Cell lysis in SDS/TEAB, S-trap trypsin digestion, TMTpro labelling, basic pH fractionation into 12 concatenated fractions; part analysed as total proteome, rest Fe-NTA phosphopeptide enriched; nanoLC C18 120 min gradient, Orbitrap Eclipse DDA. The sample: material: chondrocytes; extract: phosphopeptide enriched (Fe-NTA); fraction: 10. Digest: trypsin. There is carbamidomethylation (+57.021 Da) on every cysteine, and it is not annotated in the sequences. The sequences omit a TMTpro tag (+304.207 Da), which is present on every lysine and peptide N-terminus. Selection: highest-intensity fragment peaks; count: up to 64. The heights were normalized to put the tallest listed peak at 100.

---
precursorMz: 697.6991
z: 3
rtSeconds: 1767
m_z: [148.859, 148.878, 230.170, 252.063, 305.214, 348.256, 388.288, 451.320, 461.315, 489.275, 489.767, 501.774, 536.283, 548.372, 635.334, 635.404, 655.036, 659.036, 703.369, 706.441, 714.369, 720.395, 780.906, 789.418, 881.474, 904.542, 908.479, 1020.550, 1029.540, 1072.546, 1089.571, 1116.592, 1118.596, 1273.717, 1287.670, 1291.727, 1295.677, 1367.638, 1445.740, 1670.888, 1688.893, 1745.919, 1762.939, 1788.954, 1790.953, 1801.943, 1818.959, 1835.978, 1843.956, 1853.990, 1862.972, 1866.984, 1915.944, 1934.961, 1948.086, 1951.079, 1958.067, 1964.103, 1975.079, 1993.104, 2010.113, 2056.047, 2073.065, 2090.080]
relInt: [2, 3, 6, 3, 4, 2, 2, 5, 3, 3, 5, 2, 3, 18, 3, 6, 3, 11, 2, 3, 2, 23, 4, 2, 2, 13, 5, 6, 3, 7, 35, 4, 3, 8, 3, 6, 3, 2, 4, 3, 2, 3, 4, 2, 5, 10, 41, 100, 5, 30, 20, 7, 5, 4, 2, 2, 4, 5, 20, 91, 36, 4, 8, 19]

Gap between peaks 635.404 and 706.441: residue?
The separation is 71.037, consistent with alanine (A) at residue mass 71.037.

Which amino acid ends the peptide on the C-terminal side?
Lysine (K).

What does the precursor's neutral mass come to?
2090.075 Da, where the mass equals 3 times (m/z − 1.00728).

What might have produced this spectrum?
RGSDGSRS(+79.97)PTASPK (prob. 90%); else RGSDGS(+79.97)RSPTASPK (prob. 10%)

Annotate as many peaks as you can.
m/z 451.320: y1
m/z 548.372: y2
m/z 635.404: y3
m/z 706.441: y4
m/z 904.542: y6
m/z 461.315: b1
m/z 720.395: b4
m/z 1020.550: b7
m/z 1273.717: y10-98
m/z 703.369: b4-17
m/z 501.774: b7-18(2+)
m/z 1089.571: b8-98
m/z 1287.670: b10-98
m/z 1367.638: b10-18
m/z 1445.740: b12-98
m/z 305.214: tag ion

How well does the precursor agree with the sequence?
Compared with the calculated m/z (697.6995), the error amounts to -0.6 ppm.

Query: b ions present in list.
b1, b4 and b7.